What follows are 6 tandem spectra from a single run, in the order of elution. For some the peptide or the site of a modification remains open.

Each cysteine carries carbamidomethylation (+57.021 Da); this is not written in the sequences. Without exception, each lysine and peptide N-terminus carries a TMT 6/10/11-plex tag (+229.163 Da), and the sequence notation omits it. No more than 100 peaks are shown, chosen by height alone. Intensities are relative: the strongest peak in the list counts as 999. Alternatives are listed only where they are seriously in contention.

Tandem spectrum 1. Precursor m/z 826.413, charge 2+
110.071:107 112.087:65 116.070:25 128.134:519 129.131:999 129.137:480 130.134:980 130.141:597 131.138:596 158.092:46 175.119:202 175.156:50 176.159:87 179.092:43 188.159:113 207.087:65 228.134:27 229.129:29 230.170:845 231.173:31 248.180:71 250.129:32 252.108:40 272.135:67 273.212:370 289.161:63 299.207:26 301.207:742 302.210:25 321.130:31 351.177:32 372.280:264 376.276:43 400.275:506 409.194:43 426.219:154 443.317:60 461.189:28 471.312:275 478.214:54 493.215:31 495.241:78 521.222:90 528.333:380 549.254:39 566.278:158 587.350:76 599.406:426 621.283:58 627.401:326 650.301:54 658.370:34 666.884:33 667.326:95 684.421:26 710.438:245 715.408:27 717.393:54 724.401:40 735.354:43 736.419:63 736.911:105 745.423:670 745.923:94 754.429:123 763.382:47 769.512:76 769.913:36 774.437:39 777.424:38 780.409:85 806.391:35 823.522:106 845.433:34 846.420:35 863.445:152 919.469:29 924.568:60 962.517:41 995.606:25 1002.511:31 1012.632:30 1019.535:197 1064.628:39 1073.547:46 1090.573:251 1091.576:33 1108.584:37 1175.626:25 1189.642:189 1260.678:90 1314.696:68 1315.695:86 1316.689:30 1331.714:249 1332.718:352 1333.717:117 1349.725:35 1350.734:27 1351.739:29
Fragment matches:
175.12	y1
289.16	y2
426.22	y3
301.21	b1
400.28	b2
471.31	b3
528.33	b4
627.40	b5
774.44	b6
158.09	y1-NH3
272.14	y2-NH3
409.19	y3-NH3
495.24	y4-H3PO4
566.28	y5-H3PO4
667.33	y6-H3PO4
780.41	y7-H3PO4
710.44	b6-CH4SO
823.52	b7-CH4SO
924.57	b8-CH4SO
995.61	b9-CH4SO
273.21	a1
372.28	a2
443.32	a3
599.41	a5
777.42	p-H3PO4++
228.13	VAG internal
110.07	imm(H)
112.09	imm(R-NH3)
230.17	cleaved tag
128.13	reporter
129.13	reporter
129.14	reporter
130.13	reporter
130.14	reporter
131.14	reporter
231.17	cleaved tag isotope
302.21	b1 isotope
Sequence: AVAGVM[+15.9949]ITAS[+79.9663]HNR
Certainty: 0.98
Could also be: -
Measured neutral mass: 1650.811 Da

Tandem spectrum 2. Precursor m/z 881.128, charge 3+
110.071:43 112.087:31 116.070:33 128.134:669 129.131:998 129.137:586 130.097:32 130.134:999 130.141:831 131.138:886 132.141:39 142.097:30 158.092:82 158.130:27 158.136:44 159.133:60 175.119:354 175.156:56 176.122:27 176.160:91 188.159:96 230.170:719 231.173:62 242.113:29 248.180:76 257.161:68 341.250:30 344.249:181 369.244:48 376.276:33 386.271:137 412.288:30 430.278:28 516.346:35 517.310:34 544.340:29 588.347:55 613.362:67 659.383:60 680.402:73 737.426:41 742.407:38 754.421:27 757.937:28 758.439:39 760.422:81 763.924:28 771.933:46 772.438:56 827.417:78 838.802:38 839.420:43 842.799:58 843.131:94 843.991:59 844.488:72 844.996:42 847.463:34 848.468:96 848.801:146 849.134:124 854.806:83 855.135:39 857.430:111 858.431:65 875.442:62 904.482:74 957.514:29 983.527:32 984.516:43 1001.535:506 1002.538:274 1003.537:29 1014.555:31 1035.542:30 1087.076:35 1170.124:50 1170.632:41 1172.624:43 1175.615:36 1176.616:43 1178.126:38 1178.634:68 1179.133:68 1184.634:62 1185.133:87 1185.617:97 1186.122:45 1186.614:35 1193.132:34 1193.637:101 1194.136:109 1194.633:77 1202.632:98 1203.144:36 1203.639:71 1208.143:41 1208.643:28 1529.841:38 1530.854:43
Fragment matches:
175.12	y1
430.28	y4
517.31	y5
588.35	y6
659.38	y7
847.46	y9
904.48	y10
1001.54	y11
843.99	y15++
386.27	b1
544.34	b3
158.09	y1-NH3
257.16	y2-NH3
983.53	y11-H2O
984.52	y11-NH3
957.51	y17-NH3++
613.36	b4-H3PO4
742.41	b5-H3PO4
857.43	b6-H3PO4
771.93	b10-H3PO4++
516.35	a3
848.47	p-H3PO4+++
242.11	PGS internal
112.09	imm(R-NH3)
230.17	cleaved tag
128.13	reporter
129.13	reporter
129.14	reporter
130.13	reporter
130.14	reporter
131.14	reporter
132.14	reporter isotope
176.12	y1 isotope
231.17	cleaved tag isotope
772.44	b10-H3PO4++ isotope
844.49	y15++ isotope
845.00	y15++ 2nd isotope
848.80	p-H3PO4+++ isotope
849.13	p-H3PO4+++ 2nd isotope
858.43	b6-H3PO4 isotope
1002.54	y11 isotope
1003.54	y11 2nd isotope
Sequence: RASS[+79.9663]EDTLNKPGSTAASGVVR
Certainty: 0.95
Could also be: RAS[+79.9663]SEDTLNKPGSTAASGVVR (0.05)
Measured neutral mass: 2640.362 Da

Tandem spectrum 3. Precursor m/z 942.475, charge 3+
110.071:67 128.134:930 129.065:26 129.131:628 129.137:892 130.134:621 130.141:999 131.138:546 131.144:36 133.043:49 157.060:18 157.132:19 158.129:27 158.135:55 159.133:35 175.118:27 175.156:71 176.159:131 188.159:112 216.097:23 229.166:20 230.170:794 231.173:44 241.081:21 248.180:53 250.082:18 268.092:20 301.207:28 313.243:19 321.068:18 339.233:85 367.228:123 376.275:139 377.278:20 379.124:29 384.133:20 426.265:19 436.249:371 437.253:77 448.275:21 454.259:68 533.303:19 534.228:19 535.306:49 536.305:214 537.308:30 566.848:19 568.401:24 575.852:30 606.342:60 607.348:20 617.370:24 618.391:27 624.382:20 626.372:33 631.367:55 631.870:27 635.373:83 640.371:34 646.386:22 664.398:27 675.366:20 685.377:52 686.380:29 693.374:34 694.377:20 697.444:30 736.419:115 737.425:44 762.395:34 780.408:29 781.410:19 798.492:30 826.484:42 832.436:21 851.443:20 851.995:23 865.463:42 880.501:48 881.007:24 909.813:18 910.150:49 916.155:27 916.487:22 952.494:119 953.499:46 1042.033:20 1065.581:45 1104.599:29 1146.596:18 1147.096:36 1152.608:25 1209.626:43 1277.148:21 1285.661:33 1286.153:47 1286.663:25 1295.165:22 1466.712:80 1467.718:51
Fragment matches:
376.28	y1
536.31	y2
635.37	y3
736.42	y4
865.46	y5
952.49	y6
1065.58	y7
1152.61	y8
1209.63	y9
1466.71	y11
1146.60	y16++
367.23	b1
534.23	b2
436.25	b2-H3PO4
646.39	b4-H3PO4
566.85	b6-H3PO4++
631.37	b7-H3PO4++
339.23	a1
909.81	p-H3PO4+++
568.40	PIK internal
697.44	PIKE internal
826.48	PIKEE internal
110.07	imm(H)
133.04	imm(C(cam))
230.17	cleaved tag
128.13	reporter
129.13	reporter
129.14	reporter
130.13	reporter
130.14	reporter
131.14	reporter
131.14	reporter
231.17	cleaved tag isotope
377.28	y1 isotope
437.25	b2-H3PO4 isotope
537.31	y2 isotope
631.87	b7-H3PO4++ isotope
737.43	y4 isotope
910.15	p-H3PO4+++ isotope
953.50	y6 isotope
1147.10	y16++ isotope
1467.72	y11 isotope
Sequence: HS[+79.9663]PIKEEPCGSLSETVCK
Certainty: 0.99
Could also be: -
Measured neutral mass: 2824.403 Da

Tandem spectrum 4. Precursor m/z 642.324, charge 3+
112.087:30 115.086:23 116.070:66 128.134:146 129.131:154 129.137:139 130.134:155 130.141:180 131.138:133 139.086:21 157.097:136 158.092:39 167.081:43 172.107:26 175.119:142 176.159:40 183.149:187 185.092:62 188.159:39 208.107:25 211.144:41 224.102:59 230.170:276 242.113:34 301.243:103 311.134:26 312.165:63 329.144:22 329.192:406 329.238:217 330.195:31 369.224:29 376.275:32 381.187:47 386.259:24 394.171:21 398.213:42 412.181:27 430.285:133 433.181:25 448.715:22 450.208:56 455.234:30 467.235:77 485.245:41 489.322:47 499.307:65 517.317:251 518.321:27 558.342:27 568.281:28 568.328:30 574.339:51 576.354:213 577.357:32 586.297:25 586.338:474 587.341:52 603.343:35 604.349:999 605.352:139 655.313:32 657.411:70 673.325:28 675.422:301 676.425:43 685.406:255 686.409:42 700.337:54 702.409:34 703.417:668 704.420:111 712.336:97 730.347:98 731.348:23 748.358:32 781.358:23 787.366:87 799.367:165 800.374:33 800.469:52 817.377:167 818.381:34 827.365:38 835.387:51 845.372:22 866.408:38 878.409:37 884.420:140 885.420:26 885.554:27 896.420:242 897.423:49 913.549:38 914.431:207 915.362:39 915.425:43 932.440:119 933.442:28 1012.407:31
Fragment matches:
175.12	y1
329.19	y3
915.36	y9
1012.41	y10
329.24	b1
430.29	b2
517.32	b3
604.35	b4
703.42	b5
800.47	b6
913.55	b7
158.09	y1-NH3
312.17	y3-NH3
398.21	y4-H3PO4
485.25	y5-H3PO4
586.30	y6-H3PO4
673.33	y7-H3PO4
730.35	y8-H3PO4
817.38	y9-H3PO4
914.43	y10-H3PO4
499.31	b3-H2O
586.34	b4-H2O
685.41	b5-H2O
301.24	a1
489.32	a3
576.35	a4
675.42	a5
885.55	a7
157.10	PS-CO internal
167.08	PS-H2O internal
183.15	PL-CO internal
185.09	PS internal
211.14	PL internal
224.10	PSG-H2O internal
242.11	PSG internal
329.14	PSGS internal
112.09	imm(R-NH3)
230.17	cleaved tag
128.13	reporter
129.13	reporter
129.14	reporter
130.13	reporter
130.14	reporter
131.14	reporter
330.20	y3 isotope
518.32	b3 isotope
577.36	a4 isotope
587.34	b4-H2O isotope
605.35	b4 isotope
676.43	a5 isotope
686.41	b5-H2O isotope
704.42	b5 isotope
731.35	y8-H3PO4 isotope
818.38	y9-H3PO4 isotope
Sequence: VTSSVPLPSGSTSS[+79.9663]PGR
Certainty: 0.95
Could also be: -
Measured neutral mass: 1923.950 Da

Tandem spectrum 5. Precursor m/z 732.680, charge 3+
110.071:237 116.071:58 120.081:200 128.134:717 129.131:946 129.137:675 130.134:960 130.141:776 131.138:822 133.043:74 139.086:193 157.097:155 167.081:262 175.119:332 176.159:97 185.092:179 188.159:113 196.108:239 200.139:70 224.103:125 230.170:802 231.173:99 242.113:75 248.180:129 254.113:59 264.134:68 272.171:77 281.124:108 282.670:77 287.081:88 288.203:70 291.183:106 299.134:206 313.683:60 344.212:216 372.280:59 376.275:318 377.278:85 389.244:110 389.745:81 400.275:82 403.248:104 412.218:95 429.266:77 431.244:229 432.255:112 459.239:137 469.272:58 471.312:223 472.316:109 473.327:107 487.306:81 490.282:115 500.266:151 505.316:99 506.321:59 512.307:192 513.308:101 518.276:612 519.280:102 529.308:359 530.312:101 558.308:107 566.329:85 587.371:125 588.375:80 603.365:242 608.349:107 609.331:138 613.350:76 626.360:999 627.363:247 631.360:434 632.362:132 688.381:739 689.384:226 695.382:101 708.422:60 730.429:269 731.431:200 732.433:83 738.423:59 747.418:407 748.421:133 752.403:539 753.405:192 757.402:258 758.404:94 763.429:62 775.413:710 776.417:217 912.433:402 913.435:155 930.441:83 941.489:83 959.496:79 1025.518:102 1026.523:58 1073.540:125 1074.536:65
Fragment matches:
175.12	y1
288.20	y2
432.26	y4
529.31	y5
626.36	y6
313.68	y6++
344.21	b1
431.24	b2
518.28	b3
631.36	b4
688.38	b5
775.41	b6
959.50	b8
1073.54	b9
608.35	y6-H2O
609.33	y6-NH3
695.38	y7-H3PO4
752.40	y8-H3PO4
912.43	y9-H3PO4
1025.52	y10-H3PO4
500.27	b3-H2O
613.35	b4-H2O
757.40	b6-H2O
941.49	b8-H2O
403.25	a2
490.28	a3
603.37	a4
747.42	a6
157.10	SP-CO internal
167.08	SP-H2O internal
185.09	SP internal
224.10	GSP-H2O internal
242.11	GSP internal
281.12	PSN-H2O internal
299.13	PSN internal
412.22	PSNL internal
133.04	imm(C(cam))
230.17	cleaved tag
128.13	reporter
129.13	reporter
129.14	reporter
130.13	reporter
130.14	reporter
131.14	reporter
231.17	cleaved tag isotope
519.28	b3 isotope
530.31	y5 isotope
627.36	y6 isotope
632.36	b4 isotope
689.38	b5 isotope
748.42	a6 isotope
753.41	y8-H3PO4 isotope
758.40	b6-H2O isotope
776.42	b6 isotope
913.44	y9-H3PO4 isotope
1026.52	y10-H3PO4 isotope
1074.54	b9 isotope
Sequence: NSSLGSPSNLCGS[+79.9663]PPGSIR
Certainty: 0.99
Could also be: -
Measured neutral mass: 2195.018 Da

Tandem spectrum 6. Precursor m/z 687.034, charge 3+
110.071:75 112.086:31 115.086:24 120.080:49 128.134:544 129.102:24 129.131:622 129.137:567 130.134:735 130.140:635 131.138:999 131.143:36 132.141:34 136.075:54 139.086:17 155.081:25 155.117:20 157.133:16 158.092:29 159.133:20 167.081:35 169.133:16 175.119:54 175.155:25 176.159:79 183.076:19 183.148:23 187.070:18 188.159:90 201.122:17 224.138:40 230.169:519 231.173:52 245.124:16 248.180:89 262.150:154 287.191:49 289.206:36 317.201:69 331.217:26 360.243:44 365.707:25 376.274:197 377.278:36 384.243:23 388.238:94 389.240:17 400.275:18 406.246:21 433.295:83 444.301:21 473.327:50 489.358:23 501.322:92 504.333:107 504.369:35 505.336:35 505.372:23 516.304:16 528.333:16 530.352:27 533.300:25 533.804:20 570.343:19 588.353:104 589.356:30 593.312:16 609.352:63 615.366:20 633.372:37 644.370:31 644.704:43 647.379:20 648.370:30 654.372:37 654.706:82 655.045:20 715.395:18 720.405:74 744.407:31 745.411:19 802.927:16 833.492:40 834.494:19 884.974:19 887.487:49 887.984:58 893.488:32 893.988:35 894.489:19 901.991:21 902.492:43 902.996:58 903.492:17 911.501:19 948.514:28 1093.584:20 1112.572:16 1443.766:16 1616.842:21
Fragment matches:
376.27	y1
433.30	y2
504.33	y3
633.37	y4
720.41	y5
833.49	y6
948.51	y7
609.35	y9++
317.20	b1
388.24	b2
501.32	b3
588.35	b4
615.37	y4-H2O
570.34	b4-H2O
744.41	b6-H3PO4
289.21	a1
360.24	a2
473.33	a3
654.37	p-H3PO4+++
112.09	imm(R-NH3)
230.17	cleaved tag
128.13	reporter
129.13	reporter
129.14	reporter
130.13	reporter
130.14	reporter
131.14	reporter
131.14	reporter
132.14	reporter isotope
231.17	cleaved tag isotope
377.28	y1 isotope
389.24	b2 isotope
505.34	y3 isotope
589.36	b4 isotope
654.71	p-H3PO4+++ isotope
655.05	p-H3PO4+++ 2nd isotope
745.41	b6-H3PO4 isotope
834.49	y6 isotope
Sequence: SALSSS[+79.9663]LRDLSEAGK
Certainty: 0.70
Could also be: SALSS[+79.9663]SLRDLSEAGK (0.25)
Measured neutral mass: 2058.080 Da

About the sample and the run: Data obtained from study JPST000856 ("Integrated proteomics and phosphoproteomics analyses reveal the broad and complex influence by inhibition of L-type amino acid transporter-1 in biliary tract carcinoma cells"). The analysed material came from Homo sapiens. Sample conditions: strain: KKU-100; material: biliary tract cancer cells; extract: IMAC phosphopeptide enrichment. enzyme=trypsin. Mass spectrometer used: Q Exactive.